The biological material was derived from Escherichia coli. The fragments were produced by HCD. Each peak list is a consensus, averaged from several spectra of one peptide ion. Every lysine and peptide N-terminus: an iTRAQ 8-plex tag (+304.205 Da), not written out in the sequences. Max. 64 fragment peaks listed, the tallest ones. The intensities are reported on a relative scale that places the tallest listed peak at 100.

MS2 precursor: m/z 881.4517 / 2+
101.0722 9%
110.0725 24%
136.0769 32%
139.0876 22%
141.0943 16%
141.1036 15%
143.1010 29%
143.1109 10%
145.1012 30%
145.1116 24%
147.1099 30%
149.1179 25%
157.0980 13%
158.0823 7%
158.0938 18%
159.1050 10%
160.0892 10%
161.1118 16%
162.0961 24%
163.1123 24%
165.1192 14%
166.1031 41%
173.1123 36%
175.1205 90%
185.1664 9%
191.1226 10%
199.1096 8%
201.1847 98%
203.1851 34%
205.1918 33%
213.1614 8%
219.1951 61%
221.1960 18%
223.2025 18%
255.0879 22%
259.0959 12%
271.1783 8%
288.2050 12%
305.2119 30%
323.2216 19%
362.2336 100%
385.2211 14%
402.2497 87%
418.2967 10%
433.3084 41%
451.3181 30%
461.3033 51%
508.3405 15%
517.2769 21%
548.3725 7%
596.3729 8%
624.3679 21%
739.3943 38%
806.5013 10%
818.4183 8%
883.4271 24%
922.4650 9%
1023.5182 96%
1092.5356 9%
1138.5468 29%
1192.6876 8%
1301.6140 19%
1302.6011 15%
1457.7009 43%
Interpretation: GVYN[+0.9840]TYIEDNLR
Conf.: 99%
Also possible: n/a
PTMs: deamidation on N4 | Chemical formula: C71[13C]7H120N19[15N]O26 | Calculated monoisotopic mass: 1760.8888 Da | Intensity explained: 46% | Backbone bonds with an ion: 9 of 11 | Order taken from the database: Y6-E8
Fragment matches: 136.0769 [Imm-Y], 158.0938 [y1-NH3+], 175.1205 [y1+], 271.1783 [y2-NH3+], 288.2050 [y2+], 305.2119 [cleaved tag], 362.2336 [b1+], 385.2211 [y3-NH3+], 402.2497 [y3+], 433.3084 [a2+], 461.3033 [b2+], 517.2769 [y4+], 596.3729 [a3+], 624.3679 [b3+], 739.3943 [b4+], 922.4650 [y7+], 1023.5182 [y8+], 1138.5468 [y9+], 1301.6140 [y10+], 1302.6011 [y10+ 13C], 1457.7009 [b10-NH3+]